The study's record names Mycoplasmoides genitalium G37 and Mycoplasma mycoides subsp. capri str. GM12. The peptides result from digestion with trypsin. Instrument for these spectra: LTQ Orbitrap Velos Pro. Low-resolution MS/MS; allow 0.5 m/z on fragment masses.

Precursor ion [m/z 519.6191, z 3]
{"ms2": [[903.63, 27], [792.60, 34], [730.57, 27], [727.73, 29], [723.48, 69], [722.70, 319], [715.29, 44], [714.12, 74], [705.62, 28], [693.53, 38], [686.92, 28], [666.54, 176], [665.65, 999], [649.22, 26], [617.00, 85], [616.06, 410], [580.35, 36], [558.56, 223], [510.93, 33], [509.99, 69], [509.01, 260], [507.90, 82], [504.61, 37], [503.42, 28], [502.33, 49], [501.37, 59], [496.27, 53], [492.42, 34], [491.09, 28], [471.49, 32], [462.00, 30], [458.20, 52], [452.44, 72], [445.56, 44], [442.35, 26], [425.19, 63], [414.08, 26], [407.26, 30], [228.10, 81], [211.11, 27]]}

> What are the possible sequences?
{"LNVDVITSGNHIFK": "99%"}

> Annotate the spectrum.
- 665.65: y12(2+)
- 616.06: y11(2+)
- 722.70: y13(2+)
- 509.01: y9(2+)
- 558.56: y10(2+)
- 228.10: b2
- 452.44: y8(2+)
- 425.19: b4-NH3
- 407.26: y3
- 903.63: y8
- 211.11: b2-NH3
- 442.35: b4

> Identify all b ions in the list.
b2 and b4.

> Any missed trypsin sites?
Zero.

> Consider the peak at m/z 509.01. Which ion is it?
You are looking at y9(2+) at m/z 509.01, which corresponds to the last 9 residues (ITSGNHIFK), charge 2+.

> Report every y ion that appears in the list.
y3, y8, y9, y10, y11, y12 and y13.